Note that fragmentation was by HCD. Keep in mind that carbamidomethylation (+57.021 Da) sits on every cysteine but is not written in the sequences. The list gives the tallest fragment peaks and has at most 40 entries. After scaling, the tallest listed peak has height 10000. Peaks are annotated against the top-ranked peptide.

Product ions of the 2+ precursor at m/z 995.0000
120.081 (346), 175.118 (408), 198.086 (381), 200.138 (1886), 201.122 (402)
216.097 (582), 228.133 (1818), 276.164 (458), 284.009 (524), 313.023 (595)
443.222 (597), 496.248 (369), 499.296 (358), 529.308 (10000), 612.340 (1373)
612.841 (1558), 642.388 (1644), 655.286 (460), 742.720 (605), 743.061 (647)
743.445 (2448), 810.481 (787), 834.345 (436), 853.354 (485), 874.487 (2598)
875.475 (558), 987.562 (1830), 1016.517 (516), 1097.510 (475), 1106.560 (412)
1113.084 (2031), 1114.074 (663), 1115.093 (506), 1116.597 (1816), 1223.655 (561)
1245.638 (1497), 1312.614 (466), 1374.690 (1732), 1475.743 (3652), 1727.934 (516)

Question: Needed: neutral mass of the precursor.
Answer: 1987.985 Da, which is the difference m/z − 1.00728 multiplied by 2.

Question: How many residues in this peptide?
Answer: Its length is 18 residues.

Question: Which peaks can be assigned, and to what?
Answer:
175.118 y1
198.086 NT-H2O internal
200.138 a2
201.122 VT internal
216.097 NT internal
228.133 b2
276.164 y2
443.222 b4
496.248 b5-H2O
529.308 y5
642.388 y6
743.445 y7
874.487 y8
987.562 y9
1097.510 b10-H2O
1116.597 y10
1245.638 y11
1374.690 y12
1475.743 y13

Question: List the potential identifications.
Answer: NINTATEEELMTLPGVTR (prob. 99%)

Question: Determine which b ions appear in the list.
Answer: b2 and b4.